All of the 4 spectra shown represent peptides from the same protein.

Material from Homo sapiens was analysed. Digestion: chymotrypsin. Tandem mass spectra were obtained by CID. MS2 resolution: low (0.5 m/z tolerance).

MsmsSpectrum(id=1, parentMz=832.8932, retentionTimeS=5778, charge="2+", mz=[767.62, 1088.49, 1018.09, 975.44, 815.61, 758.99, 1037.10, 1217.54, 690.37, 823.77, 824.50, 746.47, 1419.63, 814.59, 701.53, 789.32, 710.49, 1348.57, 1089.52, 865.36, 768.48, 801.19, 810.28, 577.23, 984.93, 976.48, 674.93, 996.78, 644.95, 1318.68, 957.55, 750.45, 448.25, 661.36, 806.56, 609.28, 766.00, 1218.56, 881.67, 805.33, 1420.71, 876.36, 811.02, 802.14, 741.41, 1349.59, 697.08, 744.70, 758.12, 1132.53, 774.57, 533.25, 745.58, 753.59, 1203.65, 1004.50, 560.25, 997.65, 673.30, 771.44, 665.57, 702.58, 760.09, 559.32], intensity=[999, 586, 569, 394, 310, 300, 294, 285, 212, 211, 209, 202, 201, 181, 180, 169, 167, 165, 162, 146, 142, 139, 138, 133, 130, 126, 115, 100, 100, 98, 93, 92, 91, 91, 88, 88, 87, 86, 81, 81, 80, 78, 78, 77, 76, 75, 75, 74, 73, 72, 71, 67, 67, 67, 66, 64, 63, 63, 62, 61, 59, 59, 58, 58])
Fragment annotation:
448.25: y4+
577.23: y5+ +E
690.37: y6+ +I
1004.50: y9+ +QSV
1132.53: y10+ +K
1203.65: y11+ +A
1318.68: y12+ +D
533.25: b4+
661.36: b5+ +K
975.44: b8+ +QSV
1088.49: b9+ +I
1217.54: b10+ +E
609.28: b10++
1348.57: b11+ +M
674.93: b11++
1419.63: b12+ +A
710.49: b12++
767.62: b13++ +N
559.32: y5-H2O+
560.25: y5-NH3+
673.30: y6-NH3+
789.32: b6+ or y7+
823.77: prec-H2O++
976.48: b8+ iso1
1089.52: b9+ iso1
1218.56: b10+ iso1
1349.59: b11+ iso1
1420.71: b12+ iso1
Rank 1: WC(cam)DAKQSVIEMANL (0.99)

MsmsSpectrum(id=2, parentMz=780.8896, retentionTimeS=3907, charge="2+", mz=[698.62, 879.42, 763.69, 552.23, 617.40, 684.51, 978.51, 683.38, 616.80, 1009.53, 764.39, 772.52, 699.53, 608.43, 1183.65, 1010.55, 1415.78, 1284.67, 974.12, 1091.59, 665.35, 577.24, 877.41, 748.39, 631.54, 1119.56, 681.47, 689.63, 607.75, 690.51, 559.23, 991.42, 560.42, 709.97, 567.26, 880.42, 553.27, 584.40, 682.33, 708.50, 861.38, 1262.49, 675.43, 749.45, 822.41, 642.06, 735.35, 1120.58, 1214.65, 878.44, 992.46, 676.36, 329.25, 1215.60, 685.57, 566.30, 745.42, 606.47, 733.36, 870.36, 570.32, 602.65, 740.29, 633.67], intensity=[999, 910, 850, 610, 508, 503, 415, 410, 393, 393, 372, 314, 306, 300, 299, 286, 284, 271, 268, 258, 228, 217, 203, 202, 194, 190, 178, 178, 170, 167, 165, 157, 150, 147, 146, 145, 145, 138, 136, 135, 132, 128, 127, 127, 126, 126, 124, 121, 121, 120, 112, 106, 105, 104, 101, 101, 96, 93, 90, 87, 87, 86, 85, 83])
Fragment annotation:
329.25: y2+ +YF
570.32: y4+ +KI
684.51: y5+ +N
1009.53: y8+ +PVE
631.54: y10++ +HD
745.42: y12++ +LD
552.23: b5+
748.39: b7+ +PV
877.41: b8+ +E
991.42: b9+ +N
1119.56: b10+ +K
616.80: b11++ +I
698.62: b12++ +Y
1214.65: b11-H2O+
1091.59: a10+
685.57: y5+ iso1
749.45: b7+ iso1
878.44: b8+ iso1
1010.55: y8+ iso1
1120.58: b10+ iso1
Rank 1: ALDHDPVENKIYF (0.99)

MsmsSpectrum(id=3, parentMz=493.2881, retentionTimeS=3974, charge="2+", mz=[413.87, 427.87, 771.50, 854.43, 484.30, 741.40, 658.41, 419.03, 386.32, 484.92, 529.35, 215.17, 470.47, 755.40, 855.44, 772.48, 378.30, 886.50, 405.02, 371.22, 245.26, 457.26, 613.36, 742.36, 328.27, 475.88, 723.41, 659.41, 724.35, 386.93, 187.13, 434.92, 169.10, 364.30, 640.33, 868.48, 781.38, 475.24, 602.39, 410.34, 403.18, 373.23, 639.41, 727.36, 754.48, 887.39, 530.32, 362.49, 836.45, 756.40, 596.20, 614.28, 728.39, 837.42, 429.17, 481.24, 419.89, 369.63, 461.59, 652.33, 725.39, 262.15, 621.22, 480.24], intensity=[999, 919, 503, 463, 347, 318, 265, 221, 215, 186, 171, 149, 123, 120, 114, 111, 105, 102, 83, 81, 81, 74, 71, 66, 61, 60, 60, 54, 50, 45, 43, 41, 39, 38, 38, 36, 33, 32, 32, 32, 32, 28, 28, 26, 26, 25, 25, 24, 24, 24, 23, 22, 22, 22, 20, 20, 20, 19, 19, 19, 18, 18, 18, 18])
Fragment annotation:
245.26: y2+ +LL
373.23: y3+ +Q
529.35: y4+ +R
658.41: y5+ +E
771.50: y6+ +L
386.32: y6++
886.50: y7+ +D
215.17: b2+ +VD
328.27: b3+ +L
457.26: b4+ +E
613.36: b5+ +R
741.40: b6+ +Q
371.22: b6++
854.43: b7+ +L
427.87: b7++
640.33: y5-H2O+
754.48: y6-NH3+
868.48: y7-H2O+
723.41: b6-H2O+
836.45: b7-H2O+
187.13: a2+
484.30: prec-H2O++
530.32: y4+ iso1
614.28: b5+ iso1
659.41: y5+ iso1
742.36: b6+ iso1
772.48: y6+ iso1
855.44: b7+ iso1
887.39: y7+ iso1
Rank 1: VDLERQLL (0.99)

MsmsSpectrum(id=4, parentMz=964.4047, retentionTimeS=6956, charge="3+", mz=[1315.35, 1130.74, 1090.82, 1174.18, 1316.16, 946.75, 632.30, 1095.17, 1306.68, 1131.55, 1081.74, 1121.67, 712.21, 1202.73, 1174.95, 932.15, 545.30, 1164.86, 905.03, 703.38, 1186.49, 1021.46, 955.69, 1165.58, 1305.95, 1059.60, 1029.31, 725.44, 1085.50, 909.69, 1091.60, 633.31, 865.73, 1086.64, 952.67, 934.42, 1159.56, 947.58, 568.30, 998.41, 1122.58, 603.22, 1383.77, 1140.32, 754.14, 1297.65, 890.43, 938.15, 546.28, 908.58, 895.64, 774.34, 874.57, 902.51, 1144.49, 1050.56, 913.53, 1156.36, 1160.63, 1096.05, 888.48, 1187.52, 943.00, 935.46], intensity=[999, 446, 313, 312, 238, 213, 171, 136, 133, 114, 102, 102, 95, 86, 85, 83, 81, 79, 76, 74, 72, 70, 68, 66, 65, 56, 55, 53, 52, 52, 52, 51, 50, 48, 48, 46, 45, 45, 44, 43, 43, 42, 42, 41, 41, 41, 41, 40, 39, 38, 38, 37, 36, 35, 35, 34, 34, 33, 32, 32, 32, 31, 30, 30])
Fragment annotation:
545.30: y5+
632.30: y6+ +S
703.38: y7+ +A
774.34: y8+ +A
934.42: y9+ +C(cam)
1021.46: y10+ +S
874.57: y16++
932.15: y17++ +D
1090.82: y20++ +PGY
712.21: b5+
1029.31: b8+ +PGY
1144.49: b9+ +D
1059.60: b17++
1095.17: b18++ +A
1130.74: b19++ +A
1174.18: b20++ +S
1202.73: b21++ +G
1315.35: b23++ +PQ
1081.74: y20-H2O++
1121.67: b19-H2O++
546.28: y5+ iso1
633.31: y6+ iso1
935.46: y9+ iso1
Rank 1: EC(cam)DC(cam)FPGYDLQLDEKSC(cam)AASGPQPF (0.99)

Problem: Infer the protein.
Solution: Pro-epidermal growth factor (EGF, P01133).

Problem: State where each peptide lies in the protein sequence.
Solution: VDLERQLL (91-98), ECDCFPGYDLQLDEKSCAASGPQPF (460-484), ALDHDPVENKIYF (516-528), WCDAKQSVIEMANL (658-671).

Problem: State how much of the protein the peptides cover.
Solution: Out of 1207 residues, 60; that is 5%.